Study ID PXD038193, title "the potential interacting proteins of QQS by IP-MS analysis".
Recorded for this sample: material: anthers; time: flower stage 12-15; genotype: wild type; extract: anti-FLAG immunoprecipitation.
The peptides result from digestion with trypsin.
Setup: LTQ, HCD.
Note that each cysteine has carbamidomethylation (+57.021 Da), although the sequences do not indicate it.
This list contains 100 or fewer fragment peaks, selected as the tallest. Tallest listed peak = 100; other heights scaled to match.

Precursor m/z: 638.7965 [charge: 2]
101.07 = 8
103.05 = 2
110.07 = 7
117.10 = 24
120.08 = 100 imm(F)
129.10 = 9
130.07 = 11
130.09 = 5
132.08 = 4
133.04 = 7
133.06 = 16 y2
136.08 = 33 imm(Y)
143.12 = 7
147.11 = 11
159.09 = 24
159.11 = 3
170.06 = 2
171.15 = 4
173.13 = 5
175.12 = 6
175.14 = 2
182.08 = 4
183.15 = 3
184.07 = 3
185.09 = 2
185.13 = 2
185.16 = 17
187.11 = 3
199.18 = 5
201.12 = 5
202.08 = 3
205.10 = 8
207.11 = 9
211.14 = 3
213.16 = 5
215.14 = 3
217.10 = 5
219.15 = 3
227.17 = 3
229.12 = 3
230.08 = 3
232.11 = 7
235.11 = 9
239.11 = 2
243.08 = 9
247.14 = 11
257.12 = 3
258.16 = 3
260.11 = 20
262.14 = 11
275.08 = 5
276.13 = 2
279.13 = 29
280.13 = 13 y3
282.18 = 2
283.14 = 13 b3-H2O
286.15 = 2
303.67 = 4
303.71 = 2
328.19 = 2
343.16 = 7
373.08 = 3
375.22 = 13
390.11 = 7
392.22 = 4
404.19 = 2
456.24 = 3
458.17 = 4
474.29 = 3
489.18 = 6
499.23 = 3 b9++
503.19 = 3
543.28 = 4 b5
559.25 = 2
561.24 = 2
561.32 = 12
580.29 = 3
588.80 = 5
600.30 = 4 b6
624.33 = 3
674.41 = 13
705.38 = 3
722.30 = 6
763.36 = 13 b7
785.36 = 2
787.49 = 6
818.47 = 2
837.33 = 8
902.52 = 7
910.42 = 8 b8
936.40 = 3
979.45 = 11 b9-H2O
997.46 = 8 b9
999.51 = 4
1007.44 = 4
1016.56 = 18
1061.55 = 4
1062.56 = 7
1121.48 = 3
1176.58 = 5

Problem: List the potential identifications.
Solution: KGDELGYFSFGG
Match confidence: 99%

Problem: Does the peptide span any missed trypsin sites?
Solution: The count is 1, after K1.

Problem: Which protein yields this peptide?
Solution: Phosphatidylserine decarboxylase proenzyme 2 (PSD2, F4KAK5), residues 575 to 586 (other genes whose proteins hold it: 2).